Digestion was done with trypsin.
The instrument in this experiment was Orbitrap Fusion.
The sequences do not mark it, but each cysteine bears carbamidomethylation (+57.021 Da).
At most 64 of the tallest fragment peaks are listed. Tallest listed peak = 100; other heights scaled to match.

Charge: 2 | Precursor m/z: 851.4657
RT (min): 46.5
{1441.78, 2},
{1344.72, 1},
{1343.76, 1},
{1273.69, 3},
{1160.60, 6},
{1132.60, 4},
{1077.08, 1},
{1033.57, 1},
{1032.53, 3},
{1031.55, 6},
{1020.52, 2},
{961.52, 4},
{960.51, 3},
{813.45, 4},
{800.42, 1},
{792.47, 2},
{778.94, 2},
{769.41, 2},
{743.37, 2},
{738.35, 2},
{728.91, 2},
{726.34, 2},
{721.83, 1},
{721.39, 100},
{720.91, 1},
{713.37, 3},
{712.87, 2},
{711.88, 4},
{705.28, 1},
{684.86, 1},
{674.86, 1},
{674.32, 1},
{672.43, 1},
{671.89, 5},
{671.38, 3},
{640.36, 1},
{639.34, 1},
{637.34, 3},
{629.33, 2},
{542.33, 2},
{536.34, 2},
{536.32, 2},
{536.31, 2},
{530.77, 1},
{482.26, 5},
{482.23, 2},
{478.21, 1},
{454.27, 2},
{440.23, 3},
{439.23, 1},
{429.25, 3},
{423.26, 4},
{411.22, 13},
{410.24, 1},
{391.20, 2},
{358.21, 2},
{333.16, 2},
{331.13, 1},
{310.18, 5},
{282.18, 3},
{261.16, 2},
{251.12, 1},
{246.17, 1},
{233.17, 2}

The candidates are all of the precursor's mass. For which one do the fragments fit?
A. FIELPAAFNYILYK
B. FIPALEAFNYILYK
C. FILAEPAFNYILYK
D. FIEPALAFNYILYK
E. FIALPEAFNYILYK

Answer: B
The number of matched b and y ions is 10 for A, 17 for B, 11 for C, 10 for D and 13 for E.

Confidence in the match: 85%
Alternative assignments: FIPAIEAFNYILYK [15%]
Fragment ions (best match):
m/z 721.39: y12++
m/z 411.22: PALE internal
m/z 1031.55: y8+
m/z 1160.60: y9+
m/z 310.18: y2+
m/z 813.45: y6+
m/z 423.26: y3+
m/z 961.52: y7+ isotope
m/z 960.51: y7+
m/z 282.18: IPA internal
m/z 637.34: y10++
m/z 671.38: b6+
m/z 429.25: b4+
m/z 1273.69: y10+
m/z 261.16: b2+
m/z 536.34: y4+
m/z 542.33: b5+
m/z 1441.78: y12+
m/z 391.20: NYI internal
m/z 629.33: PALEAF internal
m/z 233.17: a2+
m/z 333.16: AFN internal
m/z 358.21: b3+
m/z 712.87: y12-NH3++
m/z 769.41: y13-NH3++
m/z 1344.72: y11+